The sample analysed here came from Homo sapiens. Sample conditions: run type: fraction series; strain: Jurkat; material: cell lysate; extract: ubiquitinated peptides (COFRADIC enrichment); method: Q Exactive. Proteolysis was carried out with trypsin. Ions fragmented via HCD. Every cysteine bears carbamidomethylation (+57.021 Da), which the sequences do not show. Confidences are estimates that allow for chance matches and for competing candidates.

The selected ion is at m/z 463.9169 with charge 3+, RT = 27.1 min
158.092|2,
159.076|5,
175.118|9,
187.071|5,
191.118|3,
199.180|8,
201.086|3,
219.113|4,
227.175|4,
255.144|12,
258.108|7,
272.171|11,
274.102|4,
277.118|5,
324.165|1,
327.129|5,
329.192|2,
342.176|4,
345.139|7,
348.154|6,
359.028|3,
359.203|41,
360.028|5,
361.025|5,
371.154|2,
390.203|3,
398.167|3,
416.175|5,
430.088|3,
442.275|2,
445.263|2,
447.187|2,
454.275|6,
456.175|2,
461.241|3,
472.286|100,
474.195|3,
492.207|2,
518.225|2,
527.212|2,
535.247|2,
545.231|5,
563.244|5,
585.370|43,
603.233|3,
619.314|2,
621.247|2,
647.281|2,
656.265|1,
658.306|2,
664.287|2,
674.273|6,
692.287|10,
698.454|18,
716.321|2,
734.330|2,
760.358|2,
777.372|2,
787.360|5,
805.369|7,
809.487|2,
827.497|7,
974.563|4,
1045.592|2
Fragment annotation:
- 175.118: y1 +R
- 272.171: y2 +P
- 359.203: y3 +S
- 472.286: y4 +L
- 585.370: y5 +I
- 698.454: y6 +L
- 827.497: y7 +E
- 974.563: y8 +F
- 1045.592: y9 +A
- 159.076: b2 +AS
- 345.139: b4 +GQ(deam)
- 416.175: b5 +A
- 563.244: b6 +F
- 692.287: b7 +E
- 805.369: b8 +L
- 158.092: y1-NH3
- 255.144: y2-NH3
- 342.176: y3-NH3
- 454.275: y4-H2O
- 809.487: y7-H2O
- 327.129: b4-H2O
- 398.167: b5-H2O
- 545.231: b6-H2O
- 674.273: b7-H2O
- 787.360: b8-H2O
- 535.247: a6
- 664.287: a7
- 777.372: a8
- 187.071: internal GQ(deam)
- 191.118: internal AF-CO
- 199.180: internal LI-CO
- 201.086: internal Q(deam)A
- 219.113: internal AF
- 227.175: internal LI
- 258.108: internal GQ(deam)A
- 274.102: internal SGQ(deam)
- 277.118: internal FE
- 348.154: internal Q(deam)AF
- 390.203: internal FEL
- 461.241: internal AFEL
Suggested sequence: ASGQ(deam)AFELILSPR
Chance of being right: 0.99
Molecular formula: C62H100N16O20; Mass error: -0.8 ppm; Source protein: Stathmin (STMN1, P16949); Organism: Homo sapiens